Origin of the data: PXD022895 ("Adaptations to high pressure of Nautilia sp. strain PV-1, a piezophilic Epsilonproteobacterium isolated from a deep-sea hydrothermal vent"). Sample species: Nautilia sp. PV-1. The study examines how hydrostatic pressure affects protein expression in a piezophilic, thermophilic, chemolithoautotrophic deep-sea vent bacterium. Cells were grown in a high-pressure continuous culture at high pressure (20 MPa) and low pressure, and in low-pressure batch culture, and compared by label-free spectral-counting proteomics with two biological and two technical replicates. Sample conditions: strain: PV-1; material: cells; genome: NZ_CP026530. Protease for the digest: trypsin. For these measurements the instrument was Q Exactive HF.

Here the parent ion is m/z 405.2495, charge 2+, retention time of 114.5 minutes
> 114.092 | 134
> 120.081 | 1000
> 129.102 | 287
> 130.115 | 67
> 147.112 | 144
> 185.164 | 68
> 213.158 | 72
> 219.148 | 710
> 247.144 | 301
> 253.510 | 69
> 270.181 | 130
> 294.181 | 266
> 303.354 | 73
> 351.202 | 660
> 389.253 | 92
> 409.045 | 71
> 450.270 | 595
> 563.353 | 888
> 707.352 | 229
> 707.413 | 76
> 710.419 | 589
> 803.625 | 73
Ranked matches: {"VFIVGFK": "almost certain, 99%"}
Molecular formula: C42H64N8O8; Monoisotopic mass: 808.4847 Da; Precursor error: -0.3 ppm; Matched intensity: 87%; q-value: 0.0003; Source protein: Probable endolytic peptidoglycan transglycosylase RlpA (rlpA, B9LAD5); Protein positions: 199-205; Measured neutral mass: 808.484 Da; Order not shown by the fragments: none
Fragment annotation: y1+ (147.11); y2+ (294.18); y3+ (351.20); y4+ (450.27); y5+ (563.35); y6+ (710.42); b2+ (247.14); y1-H2O+ (129.10); a2+ (219.15); int(IV-CO) (185.16); int(IV) (213.16); int(IVG) (270.18); Imm-F (120.08)